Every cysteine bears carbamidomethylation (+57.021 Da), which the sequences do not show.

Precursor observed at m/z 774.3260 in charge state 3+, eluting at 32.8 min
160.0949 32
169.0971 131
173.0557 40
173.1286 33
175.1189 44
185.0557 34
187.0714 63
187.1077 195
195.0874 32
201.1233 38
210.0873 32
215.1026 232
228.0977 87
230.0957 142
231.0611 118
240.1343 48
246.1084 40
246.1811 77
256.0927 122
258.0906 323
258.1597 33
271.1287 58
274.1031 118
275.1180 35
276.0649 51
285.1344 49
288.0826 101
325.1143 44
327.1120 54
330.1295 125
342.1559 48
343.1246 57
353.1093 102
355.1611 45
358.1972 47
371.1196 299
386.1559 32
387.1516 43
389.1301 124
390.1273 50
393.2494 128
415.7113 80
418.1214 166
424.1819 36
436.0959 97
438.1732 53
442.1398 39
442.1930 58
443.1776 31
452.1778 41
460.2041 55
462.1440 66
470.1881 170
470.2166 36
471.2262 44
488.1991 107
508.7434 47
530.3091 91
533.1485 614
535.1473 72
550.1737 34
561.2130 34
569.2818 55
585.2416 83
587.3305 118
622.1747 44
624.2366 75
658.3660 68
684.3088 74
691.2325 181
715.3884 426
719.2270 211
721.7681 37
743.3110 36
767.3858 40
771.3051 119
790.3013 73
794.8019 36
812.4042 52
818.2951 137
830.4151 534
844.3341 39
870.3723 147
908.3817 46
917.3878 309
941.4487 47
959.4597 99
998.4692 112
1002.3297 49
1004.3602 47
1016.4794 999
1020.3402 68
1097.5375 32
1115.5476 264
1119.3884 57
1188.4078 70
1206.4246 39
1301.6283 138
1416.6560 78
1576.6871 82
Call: VDDGTPCCDWVGEN(deam)GAGHFVK 99%
Mods: deamidation on N14
Formula: C98H141N27O35S2
Theoretical neutral mass: 2319.9525 Da
Precursor error: +1.6 ppm
Bond coverage: 17 of 20
Protein match: 6-phosphogluconate dehydrogenase, decarboxylating (gnd, L7VV64)
Protein positions: 164-184
Fragment ions:
173.0557 int. DG
187.0714 int. GE
187.1077 a2
195.0874 int. GH
215.1026 b2
230.0957 int. PC-CO
231.0611 int. DD
246.1811 y2
256.0927 int. DGT-H2O
258.0906 int. PC
274.1031 int. DGT
276.0649 int. CD
285.1344 int. HF
288.0826 int. DDG
330.1295 b3
342.1559 int. GHF
358.1972 y7++
387.1516 b4
389.1301 int. DDGT
393.2494 y3
415.7113 y8++
418.1214 int. PCC
436.0959 int. CCD
460.2041 a5
462.1440 int. CDW
470.1881 b5-H2O
471.2262 y9-H2O++
488.1991 b5
508.7434 y10++
530.3091 y4
533.1485 int. PCCD
561.2130 int. CDWV
587.3305 y5
622.1747 int. CCDW
658.3660 y6
715.3884 y7
719.2270 int. PCCDW
818.2951 int. PCCDWV
830.4151 y8
908.3817 y16-H2O++
917.3878 y16++
941.4487 y9-H2O
959.4597 y9
998.4692 y10-H2O
1002.3297 b9-H2O
1016.4794 y10
1020.3402 b9
1097.5375 y11-H2O
1115.5476 y11
1188.4078 b10-H2O
1206.4246 b10
1301.6283 y12
1416.6560 y13
1576.6871 y14

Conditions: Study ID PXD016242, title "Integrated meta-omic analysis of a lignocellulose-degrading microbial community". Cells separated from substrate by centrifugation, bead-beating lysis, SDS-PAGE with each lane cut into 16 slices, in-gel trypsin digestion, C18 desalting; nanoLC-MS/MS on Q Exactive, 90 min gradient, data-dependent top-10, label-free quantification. Sample conditions: organism: SEM1b microbial consortium (Ruminiclostridium thermocellum, Coprothermobacter proteolyticus, Methanothermobacter thermautotrophicus and others); material: cells from culture; medium: spruce cellulose medium; time: 23 h. Digestion: trypsin. These are HCD spectra acquired on Q Exactive.